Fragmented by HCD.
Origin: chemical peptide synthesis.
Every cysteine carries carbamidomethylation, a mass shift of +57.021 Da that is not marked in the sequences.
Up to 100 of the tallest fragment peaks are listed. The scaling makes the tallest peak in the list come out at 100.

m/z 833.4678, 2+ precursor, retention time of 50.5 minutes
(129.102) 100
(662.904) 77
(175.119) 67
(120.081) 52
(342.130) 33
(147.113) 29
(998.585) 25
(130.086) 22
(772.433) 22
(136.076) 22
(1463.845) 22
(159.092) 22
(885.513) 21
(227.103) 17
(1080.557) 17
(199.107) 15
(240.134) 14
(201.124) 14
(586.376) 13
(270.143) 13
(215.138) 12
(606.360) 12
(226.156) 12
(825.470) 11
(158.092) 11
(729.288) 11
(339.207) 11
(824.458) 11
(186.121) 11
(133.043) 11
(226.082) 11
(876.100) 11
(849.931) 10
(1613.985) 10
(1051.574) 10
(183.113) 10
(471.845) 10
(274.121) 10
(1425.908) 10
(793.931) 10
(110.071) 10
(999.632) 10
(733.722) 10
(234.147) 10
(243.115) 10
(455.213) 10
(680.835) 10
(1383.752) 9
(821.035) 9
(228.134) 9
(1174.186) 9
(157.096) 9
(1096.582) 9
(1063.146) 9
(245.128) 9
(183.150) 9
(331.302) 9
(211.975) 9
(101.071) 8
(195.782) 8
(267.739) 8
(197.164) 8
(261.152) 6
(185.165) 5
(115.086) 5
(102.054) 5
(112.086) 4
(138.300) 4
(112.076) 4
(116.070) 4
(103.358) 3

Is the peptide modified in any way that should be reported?
The answer is no.

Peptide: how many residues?
A total of 15 residues.

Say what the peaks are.
- 175.119: y1 +R
- 586.376: y5
- 772.433: y7 +GE
- 885.513: y8 +L
- 998.585: y9 +L
- 606.360: y11(2+) +GR
- 662.904: y12(2+) +L
- 227.103: b2 +PE
- 342.130: b3 +D
- 455.213: b4 +L
- 1080.557: b10
- 158.092: y1-NH3
- 199.107: a2
- 824.458: p-H2O(2+)
- 101.071: imm Q
- 102.054: imm E
- 112.086: imm R-NH3

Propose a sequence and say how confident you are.
PEDLGRLLGEVQALR
ID confidence: 99%
Competing matches: none

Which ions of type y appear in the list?
y1, y5, y7, y8, y9, y11 and y12.

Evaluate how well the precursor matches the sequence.
Theoretical m/z = 833.4678, thus error = 0.0 ppm.

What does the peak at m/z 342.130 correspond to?
m/z 342.130 represents b3, namely the first 3 residues (PED), charge 1+.

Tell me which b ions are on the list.
b2, b3, b4 and b10.